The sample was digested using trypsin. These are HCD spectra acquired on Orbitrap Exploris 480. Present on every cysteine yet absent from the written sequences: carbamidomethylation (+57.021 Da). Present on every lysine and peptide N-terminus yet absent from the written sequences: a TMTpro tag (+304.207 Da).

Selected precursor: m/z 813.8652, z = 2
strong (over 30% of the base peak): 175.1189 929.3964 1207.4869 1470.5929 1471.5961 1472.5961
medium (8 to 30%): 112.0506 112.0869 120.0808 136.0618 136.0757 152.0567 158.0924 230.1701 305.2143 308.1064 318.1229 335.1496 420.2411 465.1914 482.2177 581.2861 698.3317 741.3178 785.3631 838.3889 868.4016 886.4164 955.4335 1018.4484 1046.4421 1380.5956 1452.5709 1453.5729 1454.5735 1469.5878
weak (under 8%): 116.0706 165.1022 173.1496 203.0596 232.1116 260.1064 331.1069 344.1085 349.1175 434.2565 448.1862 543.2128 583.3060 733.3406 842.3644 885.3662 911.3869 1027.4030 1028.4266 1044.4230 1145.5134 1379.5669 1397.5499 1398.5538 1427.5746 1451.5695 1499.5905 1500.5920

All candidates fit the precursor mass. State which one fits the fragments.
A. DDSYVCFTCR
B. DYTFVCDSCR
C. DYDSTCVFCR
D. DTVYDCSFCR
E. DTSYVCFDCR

Candidate C, DYDSTCVFCR. Match counts for b and y ions: 6 for A, 7 for B, 16 for C, 6 for D and 4 for E.

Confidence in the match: 99%
Peak identities:
| m/z | ion |
|---|---|
| 929.3964 | y7 |
| 175.1189 | y1 |
| 1207.4869 | y9 |
| 318.1229 | y2-17 |
| 420.2411 | b1 |
| 698.3317 | b3 |
| 120.0808 | immonium F |
| 465.1914 | y3-17 |
| 112.0869 | immonium R-17 |
| 1046.4421 | b6 |
| 158.0924 | y1-17 |
| 335.1496 | y2 |
| 482.2177 | y3 |
| 308.1064 | internal-FC |
| 581.2861 | y4 |
| 886.4164 | b5 |
| 136.0757 | immonium Y |
| 741.3178 | y5 |
| 868.4016 | b5-18 |
| 305.2143 | intact tag |
| 785.3631 | b4 |
| 1018.4484 | a6 |
| 842.3644 | y6 |
| 583.3060 | b2 |
| 1044.4230 | y8 |
| 260.1064 | internal-CV |
| 1145.5134 | b7 |
| 911.3869 | y7-18 |
| 448.1862 | internal-STCV |
| 232.1116 | internal-CV-28 |
| 349.1175 | internal-STC |
| 1028.4266 | b6-18 |
| 331.1069 | internal-STC-18 |
| 1027.4030 | y8-17 |